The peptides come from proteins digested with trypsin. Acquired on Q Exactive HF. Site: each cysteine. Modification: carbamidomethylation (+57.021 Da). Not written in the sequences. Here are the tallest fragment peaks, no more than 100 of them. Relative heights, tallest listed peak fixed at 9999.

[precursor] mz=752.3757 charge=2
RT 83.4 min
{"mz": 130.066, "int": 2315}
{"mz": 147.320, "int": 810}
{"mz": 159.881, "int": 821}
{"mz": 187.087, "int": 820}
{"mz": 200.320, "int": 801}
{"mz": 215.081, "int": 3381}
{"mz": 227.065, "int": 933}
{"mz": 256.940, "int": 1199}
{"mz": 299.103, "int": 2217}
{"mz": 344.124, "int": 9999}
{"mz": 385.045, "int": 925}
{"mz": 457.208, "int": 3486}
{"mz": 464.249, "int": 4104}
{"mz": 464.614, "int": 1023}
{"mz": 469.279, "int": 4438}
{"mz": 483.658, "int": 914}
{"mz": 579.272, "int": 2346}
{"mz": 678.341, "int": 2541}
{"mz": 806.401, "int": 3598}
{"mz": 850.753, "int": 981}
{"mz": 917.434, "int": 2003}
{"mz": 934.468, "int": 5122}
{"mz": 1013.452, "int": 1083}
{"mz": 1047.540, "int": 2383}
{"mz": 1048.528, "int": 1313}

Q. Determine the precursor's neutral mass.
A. With 1.00728 as the proton mass, (m/z − 1.00728) × 2 = 1502.737 Da.

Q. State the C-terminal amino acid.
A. R (arginine).

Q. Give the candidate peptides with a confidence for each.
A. [Formyl]-WELLQQVDTSTR - 90%

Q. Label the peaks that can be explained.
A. 187.087 (a1+) | 215.081 (b1+) | 344.124 (b2+) | 457.208 (b3+) | 464.249 (y4+) | 469.279 (internal LQQV) | 579.272 (y5+) | 678.341 (y6+) | 806.401 (y7+) | 917.434 (y8-NH3+) | 934.468 (y8+) | 1047.540 (y9+)

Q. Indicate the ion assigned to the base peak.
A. Peak at m/z 344.124, assigned b2+: the first 2 residues (WE), charge 1+.

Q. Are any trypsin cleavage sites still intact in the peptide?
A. Zero.

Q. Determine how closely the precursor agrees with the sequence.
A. The theoretical m/z is 752.3755, which gives an error of +0.2 ppm.